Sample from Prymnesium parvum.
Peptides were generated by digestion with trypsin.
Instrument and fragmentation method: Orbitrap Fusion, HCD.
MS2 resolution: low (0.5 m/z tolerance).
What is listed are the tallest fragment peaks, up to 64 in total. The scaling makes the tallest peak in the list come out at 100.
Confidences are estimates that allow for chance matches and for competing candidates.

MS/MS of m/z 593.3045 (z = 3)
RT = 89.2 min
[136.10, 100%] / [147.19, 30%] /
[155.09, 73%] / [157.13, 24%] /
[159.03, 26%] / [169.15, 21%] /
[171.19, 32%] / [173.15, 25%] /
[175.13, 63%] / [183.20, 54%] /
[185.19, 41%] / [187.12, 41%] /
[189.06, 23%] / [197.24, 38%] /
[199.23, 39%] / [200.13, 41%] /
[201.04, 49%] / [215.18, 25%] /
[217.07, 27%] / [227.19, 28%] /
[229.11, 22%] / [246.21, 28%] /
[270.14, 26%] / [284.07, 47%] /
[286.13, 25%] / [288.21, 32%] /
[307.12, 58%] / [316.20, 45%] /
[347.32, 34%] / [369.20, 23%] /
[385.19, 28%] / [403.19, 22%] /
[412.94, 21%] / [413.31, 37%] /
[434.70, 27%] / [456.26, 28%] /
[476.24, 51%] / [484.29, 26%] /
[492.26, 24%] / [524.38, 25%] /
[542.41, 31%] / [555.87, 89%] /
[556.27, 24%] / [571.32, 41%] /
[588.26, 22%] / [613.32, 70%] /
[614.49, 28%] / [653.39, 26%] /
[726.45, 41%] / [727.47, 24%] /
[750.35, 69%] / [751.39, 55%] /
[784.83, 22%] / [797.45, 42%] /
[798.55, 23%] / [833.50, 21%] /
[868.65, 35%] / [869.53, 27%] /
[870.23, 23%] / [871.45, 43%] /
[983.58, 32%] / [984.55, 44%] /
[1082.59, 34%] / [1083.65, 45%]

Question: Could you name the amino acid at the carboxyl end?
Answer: That is arginine (R).

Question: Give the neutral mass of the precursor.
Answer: Subtract 1.00728 from the m/z and multiply the result by 3: 1776.892 Da.

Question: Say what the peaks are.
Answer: y1 +R = 175.13 | y2 +A = 246.21 | y3 +T = 347.32 | y4 +E = 476.24 | y5 +H = 613.32 | y5++ = 307.12 | y6 +L = 726.45 | y7 +A = 797.45 | y8++ +A = 434.70 | y9 +D = 983.58 | y9++ = 492.26 | y10 +V = 1082.59 | y15++ = 784.83 | y16+++ +P = 555.87 | y1-H2O = 157.13 | y2-NH3 = 229.11 | a2 = 183.20 | a4 = 369.20 | y5 iso1 = 614.49 | y6 iso1 = 727.47 | y7 iso1 = 798.55

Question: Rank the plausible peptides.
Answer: LPGEEAVVDAALHETAR
Probability correct: 0.99
Not ruled out: nothing close

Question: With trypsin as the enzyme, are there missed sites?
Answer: There are none.

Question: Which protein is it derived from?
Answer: Uncharacterized protein (AB1Y20_008642, A0AB34ITM8), residues 187 to 203.

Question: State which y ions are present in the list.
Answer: y1, y2, y3, y4, y5, y6, y7, y8, y9, y10, y15 and y16.

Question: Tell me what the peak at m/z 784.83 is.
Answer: At m/z 784.83 the ion is y15++, which denotes the last 15 residues (GEEAVVDAALHETAR), charge 2+.